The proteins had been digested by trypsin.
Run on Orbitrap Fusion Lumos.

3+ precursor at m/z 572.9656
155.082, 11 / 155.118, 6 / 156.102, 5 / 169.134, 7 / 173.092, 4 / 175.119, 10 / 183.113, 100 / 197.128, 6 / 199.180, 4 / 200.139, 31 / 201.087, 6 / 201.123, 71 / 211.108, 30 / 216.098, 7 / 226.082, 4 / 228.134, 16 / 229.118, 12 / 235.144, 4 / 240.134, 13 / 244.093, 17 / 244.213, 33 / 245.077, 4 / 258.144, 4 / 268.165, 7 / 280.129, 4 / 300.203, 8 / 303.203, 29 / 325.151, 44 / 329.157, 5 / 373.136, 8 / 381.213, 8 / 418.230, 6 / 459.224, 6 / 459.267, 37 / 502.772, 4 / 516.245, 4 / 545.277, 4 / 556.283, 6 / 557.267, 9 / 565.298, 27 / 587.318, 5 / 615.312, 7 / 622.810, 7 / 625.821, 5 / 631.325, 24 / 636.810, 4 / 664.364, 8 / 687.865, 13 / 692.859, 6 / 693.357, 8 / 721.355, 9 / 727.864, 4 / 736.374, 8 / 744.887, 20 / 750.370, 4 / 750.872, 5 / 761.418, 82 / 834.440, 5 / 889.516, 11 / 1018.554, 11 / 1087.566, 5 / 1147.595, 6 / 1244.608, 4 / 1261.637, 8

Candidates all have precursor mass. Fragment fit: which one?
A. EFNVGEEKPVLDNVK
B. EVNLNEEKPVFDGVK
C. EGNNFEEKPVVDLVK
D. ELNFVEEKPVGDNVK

B
Matches (b and y ions) = 0 for A, 14 for B, 0 for C and 0 for D.

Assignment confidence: 99%
Fragment ions:
y3 303.20
y4 418.23
y5 565.30
y6 664.36
y7 761.42
y7^2 381.21
y8 889.52
y9 1018.55
y10 1147.60
y11 1261.64
y11^2 631.33
y12^2 687.87
y13^2 744.89
b2 229.12
y11-NH3 1244.61
y11-NH3^2 622.81
y13-NH3^2 736.37
b2-H2O 211.11
b3-H2O 325.15
a2 201.12
int PV-CO 169.13
int PV 197.13
int NL-CO 200.14
int NE-CO 216.10
int NE-H2O 226.08
int NL 228.13
int EK-H2O 240.13
int NE 244.09
int EK 258.14
int NEE 373.14
int PVFD 459.22
int PVFDG 516.25
int PVFDGV 615.31